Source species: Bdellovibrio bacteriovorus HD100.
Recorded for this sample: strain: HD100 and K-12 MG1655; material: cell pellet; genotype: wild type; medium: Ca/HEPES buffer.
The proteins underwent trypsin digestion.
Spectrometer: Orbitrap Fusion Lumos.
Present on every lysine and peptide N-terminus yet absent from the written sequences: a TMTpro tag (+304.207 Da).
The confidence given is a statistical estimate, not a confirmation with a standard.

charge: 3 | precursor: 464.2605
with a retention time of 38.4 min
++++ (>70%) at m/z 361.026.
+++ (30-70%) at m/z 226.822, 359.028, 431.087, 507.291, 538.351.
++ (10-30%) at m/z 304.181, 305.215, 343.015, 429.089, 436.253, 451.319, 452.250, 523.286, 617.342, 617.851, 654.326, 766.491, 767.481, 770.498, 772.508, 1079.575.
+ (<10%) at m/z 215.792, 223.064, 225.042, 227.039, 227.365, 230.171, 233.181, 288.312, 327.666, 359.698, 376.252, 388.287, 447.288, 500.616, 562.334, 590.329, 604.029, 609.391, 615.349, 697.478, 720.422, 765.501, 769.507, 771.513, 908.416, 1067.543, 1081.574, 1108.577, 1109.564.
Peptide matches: {"MAM(+15.99)QASK": "80%", "M(+15.99)AMQASK": "20%"}
Same sequence; the site is what is uncertain.
Protein match: RNA signal recognition particle (ybaA, Q6MH99)
Location: 23-29
Taxon: Bdellovibrio bacteriovorus
Peaks accounted for under the best match: 507.291 (b2), 538.351 (y2), 451.319 (y1), 654.326 (b3), 305.215 (cleaved tag), 436.253 (b1), 609.391 (y3), 590.329 (b3-CH4SO), 720.422 (y4-NH3)